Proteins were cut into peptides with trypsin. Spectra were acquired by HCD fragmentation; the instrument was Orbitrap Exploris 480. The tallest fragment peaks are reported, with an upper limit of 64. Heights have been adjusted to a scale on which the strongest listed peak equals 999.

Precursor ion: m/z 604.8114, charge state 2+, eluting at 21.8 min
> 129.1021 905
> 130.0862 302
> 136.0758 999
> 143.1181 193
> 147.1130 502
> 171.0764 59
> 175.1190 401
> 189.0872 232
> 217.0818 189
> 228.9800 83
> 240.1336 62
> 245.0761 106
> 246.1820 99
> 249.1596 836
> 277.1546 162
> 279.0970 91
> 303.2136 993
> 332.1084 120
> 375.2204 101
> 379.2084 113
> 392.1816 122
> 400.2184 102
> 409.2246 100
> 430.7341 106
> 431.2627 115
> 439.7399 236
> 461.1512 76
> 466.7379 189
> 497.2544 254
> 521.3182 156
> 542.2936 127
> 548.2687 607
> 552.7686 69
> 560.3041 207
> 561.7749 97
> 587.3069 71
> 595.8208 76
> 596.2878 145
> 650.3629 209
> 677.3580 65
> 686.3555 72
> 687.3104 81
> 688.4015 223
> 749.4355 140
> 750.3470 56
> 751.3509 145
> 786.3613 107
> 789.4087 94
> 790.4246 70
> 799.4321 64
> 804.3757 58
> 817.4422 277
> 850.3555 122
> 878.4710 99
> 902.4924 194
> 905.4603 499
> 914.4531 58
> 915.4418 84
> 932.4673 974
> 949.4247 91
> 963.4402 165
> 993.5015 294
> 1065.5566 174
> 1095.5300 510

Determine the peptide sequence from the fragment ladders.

Since the precursor at m/z 604.8114 has charge 2+, its neutral mass is 1207.608 Da.

For the y series, read from the C-terminus and start from water plus a proton (19.018):
y1 147.1130: +128.0952 = K
y2 246.1820: +99.0690 = V
y4 431.2627: +185.0807 = possibly A + N, or G + Q (order not shown)
y5 560.3041: +129.0414 = E
y6 688.4015: +128.0974 = K
y7 817.4422: +129.0407 = E
y8 932.4673: +115.0251 = D
y9 1095.5300: +163.0627 = Y
From the final y ion to the whole peptide (MH+): 113.09 = L/I

Reading from the N-terminal end, the b series starts at a proton (1.007):
b2 277.1546: +276.1473 = possibly L/I + Y (order not shown)
b3 392.1816: +115.0270 = D
b ion 963.4402: +571.2586 = a stretch of undetermined residues
Last b -> MH+ - H2O (whole peptide): 227.16 = possibly K + V (order not shown)

The steps fix LYDEKE<185.0807>VK, where a mass stands for residues that they leave open. Each L may be isoleucine.

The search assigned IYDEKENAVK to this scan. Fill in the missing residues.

185.0807 = NA (calculated 185.080)
Its calculated mass is 1207.608 Da, and the precursor gives 1207.608.

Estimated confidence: very high
Annotation: imm(Y) 136.0758, y8 932.4673, y1-H2O 129.1021, a2 249.1596, y9^2+ 548.2687, y9 1095.5300, y1 147.1130, y1-NH3 130.0862, y7 817.4422, y6 688.4015, y5 560.3041, y8^2+ 466.7379, internal DE-CO 217.0818, b8 963.4402, b2 277.1546, y5-H2O 542.2936, b3 392.1816, y4 431.2627, internal DE 245.0761, y7-H2O^2+ 400.2184, y7^2+ 409.2246, y2 246.1820, internal YD 279.0970, y8-NH3 915.4418, y7-H2O 799.4321, y8-H2O 914.4531